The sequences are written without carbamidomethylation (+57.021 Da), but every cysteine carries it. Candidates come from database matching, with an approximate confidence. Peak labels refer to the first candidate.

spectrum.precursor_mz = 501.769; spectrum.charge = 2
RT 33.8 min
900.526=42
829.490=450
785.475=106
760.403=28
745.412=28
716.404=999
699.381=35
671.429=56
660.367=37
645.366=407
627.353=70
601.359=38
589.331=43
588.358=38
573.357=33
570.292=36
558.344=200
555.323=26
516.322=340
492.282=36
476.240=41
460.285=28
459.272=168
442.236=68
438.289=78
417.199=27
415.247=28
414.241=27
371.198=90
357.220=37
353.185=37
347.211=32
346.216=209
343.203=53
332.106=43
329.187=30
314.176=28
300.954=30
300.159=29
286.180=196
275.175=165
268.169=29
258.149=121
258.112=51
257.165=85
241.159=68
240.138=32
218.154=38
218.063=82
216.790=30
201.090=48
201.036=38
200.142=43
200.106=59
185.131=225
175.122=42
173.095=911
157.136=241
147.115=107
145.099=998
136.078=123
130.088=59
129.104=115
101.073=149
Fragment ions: 558.344 = y5; 459.272 = y4; 785.475 = y7; 218.063 = b2; 671.429 = y6; 332.106 = b3; 175.122 = y1
Best hit: GCNIVLNGR - 90%
Molecular formula: C40H71N15O13S
Intensity explained: 9%
Measured neutral mass: 1001.523 Da

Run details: Proteolysis was carried out with trypsin. The peptide ions were fragmented by HCD; the mass spectrometer was Q Exactive HF-X.